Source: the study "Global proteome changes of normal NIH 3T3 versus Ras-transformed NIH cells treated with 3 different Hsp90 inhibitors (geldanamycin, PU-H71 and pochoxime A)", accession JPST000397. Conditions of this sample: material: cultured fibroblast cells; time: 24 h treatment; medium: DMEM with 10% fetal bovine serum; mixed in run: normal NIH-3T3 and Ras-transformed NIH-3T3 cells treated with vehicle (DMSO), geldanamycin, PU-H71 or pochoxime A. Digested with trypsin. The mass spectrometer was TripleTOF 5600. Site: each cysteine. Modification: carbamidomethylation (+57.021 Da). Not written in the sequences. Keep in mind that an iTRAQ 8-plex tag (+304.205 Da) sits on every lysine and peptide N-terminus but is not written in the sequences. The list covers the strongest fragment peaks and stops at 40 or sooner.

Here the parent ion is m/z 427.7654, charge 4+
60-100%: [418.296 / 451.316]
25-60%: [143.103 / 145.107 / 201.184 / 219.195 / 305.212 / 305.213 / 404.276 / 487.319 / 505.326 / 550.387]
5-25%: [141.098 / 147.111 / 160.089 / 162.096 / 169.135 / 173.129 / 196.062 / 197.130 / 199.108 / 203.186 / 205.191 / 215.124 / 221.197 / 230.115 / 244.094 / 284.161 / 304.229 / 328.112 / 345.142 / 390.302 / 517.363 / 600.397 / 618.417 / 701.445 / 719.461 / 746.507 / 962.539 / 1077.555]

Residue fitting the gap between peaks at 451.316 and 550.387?
Observed 99.071, residue mass 99.068, matched to valine (V).

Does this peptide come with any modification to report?
The answer is no.

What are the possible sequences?
* LSLTQDPVVK (very high)

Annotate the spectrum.
451.316 (y1), 418.296 (b1), 550.387 (y2), 505.326 (b2), 487.319 (b2-H2O), 305.212 (tag ion), 345.142 (internal TQD), 169.135 (internal PV-CO), 618.417 (b3), 962.539 (b6), 600.397 (b3-H2O), 719.461 (b4), 230.115 (internal TQ), 197.130 (internal PV), 701.445 (b4-H2O), 244.094 (internal QD), 390.302 (a1), 746.507 (y4)